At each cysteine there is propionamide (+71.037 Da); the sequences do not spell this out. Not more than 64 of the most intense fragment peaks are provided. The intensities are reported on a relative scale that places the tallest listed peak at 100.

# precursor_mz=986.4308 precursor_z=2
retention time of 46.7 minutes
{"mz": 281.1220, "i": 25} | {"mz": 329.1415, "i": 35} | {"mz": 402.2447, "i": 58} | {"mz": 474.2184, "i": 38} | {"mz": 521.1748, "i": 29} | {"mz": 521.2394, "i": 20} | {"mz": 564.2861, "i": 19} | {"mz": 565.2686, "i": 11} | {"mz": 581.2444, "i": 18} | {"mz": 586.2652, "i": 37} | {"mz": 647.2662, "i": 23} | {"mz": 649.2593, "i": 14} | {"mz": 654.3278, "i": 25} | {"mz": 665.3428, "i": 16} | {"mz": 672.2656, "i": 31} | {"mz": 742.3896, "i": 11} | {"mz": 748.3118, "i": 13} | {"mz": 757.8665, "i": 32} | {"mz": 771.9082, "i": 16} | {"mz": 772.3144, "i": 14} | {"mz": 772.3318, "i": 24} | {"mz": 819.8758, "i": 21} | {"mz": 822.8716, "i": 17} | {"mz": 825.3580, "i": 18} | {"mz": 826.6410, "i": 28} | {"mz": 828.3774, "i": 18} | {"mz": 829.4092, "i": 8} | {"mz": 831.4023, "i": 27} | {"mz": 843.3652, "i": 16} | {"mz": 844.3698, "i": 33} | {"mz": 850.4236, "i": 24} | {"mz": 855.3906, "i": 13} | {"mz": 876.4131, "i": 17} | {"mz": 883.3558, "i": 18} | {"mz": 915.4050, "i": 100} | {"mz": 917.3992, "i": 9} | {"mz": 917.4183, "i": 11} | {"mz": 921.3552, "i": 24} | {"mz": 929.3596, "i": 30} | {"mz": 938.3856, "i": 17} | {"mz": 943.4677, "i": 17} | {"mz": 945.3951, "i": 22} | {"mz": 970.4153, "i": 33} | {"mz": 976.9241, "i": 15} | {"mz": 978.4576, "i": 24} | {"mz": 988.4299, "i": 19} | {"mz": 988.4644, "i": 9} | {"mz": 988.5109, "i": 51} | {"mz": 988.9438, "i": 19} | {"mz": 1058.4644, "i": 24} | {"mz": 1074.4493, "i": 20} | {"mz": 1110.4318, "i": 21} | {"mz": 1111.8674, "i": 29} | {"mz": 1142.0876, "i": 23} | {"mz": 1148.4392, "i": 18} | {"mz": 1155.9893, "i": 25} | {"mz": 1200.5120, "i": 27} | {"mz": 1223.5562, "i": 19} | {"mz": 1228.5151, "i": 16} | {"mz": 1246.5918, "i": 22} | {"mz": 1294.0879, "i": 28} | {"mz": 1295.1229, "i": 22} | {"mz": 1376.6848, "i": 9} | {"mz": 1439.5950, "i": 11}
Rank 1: AEQWADAADVSGPDDEPAK [0.90]
Modifications: none | Calculated monoisotopic mass: 1970.8494 Da | Protein: Signal-induced proliferation-associated 1-like protein 2 (SIPA1L2, Q9P2F8) | Location: 1294-1312 | Protein's organism: Homo sapiens
Peak identities:
828.3774 → y8
915.4050 → y9 +S
329.1415 → b3 +AEQ
586.2652 → b5 +WA
772.3318 → b7 +DA
843.3652 → b8 +A
825.3580 → b8-H2O

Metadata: Organism of origin: Homo sapiens. Cleavage enzyme: trypsin. Acquisition was done on timsTOF Pro.